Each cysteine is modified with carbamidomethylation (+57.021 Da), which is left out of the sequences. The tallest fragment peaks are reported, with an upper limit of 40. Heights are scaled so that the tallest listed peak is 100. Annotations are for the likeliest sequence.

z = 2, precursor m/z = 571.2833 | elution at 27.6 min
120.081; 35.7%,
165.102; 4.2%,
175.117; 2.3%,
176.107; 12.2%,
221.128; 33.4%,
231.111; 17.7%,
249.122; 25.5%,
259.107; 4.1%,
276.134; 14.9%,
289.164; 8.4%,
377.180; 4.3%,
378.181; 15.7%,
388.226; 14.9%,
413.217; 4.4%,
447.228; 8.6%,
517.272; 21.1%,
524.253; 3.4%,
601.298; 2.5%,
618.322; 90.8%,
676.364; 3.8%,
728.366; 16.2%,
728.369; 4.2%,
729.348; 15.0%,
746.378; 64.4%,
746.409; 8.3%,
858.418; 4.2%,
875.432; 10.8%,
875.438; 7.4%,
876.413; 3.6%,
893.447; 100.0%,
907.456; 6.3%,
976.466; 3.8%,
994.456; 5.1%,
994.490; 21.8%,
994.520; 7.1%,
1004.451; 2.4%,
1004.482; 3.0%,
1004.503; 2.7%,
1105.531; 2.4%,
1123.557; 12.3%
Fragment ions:
120.081	immonium F
175.117	y1
221.128	a2
231.111	b2-18
249.122	b2
276.134	FQ internal
289.164	y2
377.180	TFQ internal
378.181	b3-18
388.226	y3
447.228	y7^2
517.272	y4
524.253	b4
601.298	y5-17
618.322	y5
728.369	y6-18
729.348	y6-17
746.378	y6
875.438	y7-18
876.413	y7-17
893.447	y7
976.466	y8-18
994.490	y8
Match: FTFQTEVNR (prob. 0.99)
Molecular formula: C51H76N14O16
Monoisotopic mass: 1140.5564 Da
Mass error: -3.8 ppm
Share of listed intensity explained: 83%
Bond coverage: 8 of 8
Neutral mass: 1140.552 Da
Stretches of unproven order: none

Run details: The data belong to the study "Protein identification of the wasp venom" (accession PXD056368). Sample details: organism: Vespa mandarinia; material: venom sac (female wasp); extract: acetone-precipitated protein, SDS-PAGE in-gel tryptic digest. Peptides were generated by digestion with trypsin. Which instrument? TripleTOF 5600+.